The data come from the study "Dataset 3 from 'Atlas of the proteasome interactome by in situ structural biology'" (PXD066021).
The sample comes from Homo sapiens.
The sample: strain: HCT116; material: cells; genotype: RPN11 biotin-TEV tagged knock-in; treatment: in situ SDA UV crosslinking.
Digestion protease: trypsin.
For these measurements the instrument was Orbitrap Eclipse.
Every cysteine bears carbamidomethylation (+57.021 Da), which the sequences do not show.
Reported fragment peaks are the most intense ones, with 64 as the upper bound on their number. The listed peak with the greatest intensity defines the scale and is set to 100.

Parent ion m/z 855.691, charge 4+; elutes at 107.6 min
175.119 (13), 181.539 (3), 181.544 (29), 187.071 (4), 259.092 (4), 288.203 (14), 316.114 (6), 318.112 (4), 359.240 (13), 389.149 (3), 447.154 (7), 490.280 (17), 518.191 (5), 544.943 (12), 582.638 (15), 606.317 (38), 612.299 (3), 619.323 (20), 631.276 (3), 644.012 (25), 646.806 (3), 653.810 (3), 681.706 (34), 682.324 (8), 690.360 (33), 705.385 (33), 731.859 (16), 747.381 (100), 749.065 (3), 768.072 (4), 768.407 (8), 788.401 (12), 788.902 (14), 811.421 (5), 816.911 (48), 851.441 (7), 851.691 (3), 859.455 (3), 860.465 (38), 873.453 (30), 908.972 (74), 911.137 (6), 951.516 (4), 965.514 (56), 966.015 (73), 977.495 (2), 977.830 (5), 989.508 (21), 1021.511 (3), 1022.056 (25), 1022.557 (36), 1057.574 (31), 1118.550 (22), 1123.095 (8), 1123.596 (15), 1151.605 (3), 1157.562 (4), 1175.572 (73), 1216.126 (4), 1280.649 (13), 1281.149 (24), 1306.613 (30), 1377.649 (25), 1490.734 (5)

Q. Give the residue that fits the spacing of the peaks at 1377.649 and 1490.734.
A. The match is leucine or isoleucine (L/I): gap 113.085, residue mass 113.084.

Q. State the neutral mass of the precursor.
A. A neutral mass of 3418.735 Da follows from (m/z − 1.00728) × 4.

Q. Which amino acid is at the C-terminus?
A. The residue is arginine (R).

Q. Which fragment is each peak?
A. 747.38 y7, 908.97 b19 2+, 1175.57 y11, 966.02 b20 2+ 13C, 965.51 b20 2+, 816.91 b17 2+, 860.47 y8, 606.32 b19 3+, 1022.56 b21 2+ 13C, 681.71 b21 3+, 690.36 y6, 705.39 b22 3+, 1057.57 b22 2+, 873.45 b18 2+, 1306.61 y12, 1022.06 b21 2+, 1377.65 y13, 644.01 b20 3+, 1281.15 b26 2+ 13C, 1118.55 y10, 989.51 y9, 619.32 y5, 490.28 y4, 731.86 b15 2+, 1123.60 b23 2+ 13C, 582.64 b18 3+, 788.90 b16 2+ 13C, 288.20 y2, 1280.65 b26 2+, 359.24 y3, 175.12 y1, 788.40 b16 2+, 544.94 b17 3+, 1123.10 b23 2+, 682.32 b14 2+, 768.41 b24 3+ 13C, 447.15 int. MGEE, 851.44 parent-NH3 4+, 316.11 int. GEE, 977.83 b30 3+ 13C, 1490.73 y14, 318.11 int. ADM, 259.09 int. EE, 187.07 int. AD, 1216.13 b25 2+, 1157.56 y11-H2O, 768.07 b24 3+, 1151.61 b24 2+, 749.07 b23 3+, 389.15 int. AMGE, 612.30 b6, 851.69 parent-NH3 4+ 13C, 653.81 y12 2+, 646.81 b13 2+, 977.50 b30 3+

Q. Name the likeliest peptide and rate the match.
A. KEAPADMGAHQGVAVLGIALIAMGEEIGAEMALR
Confidence: almost certain, 99%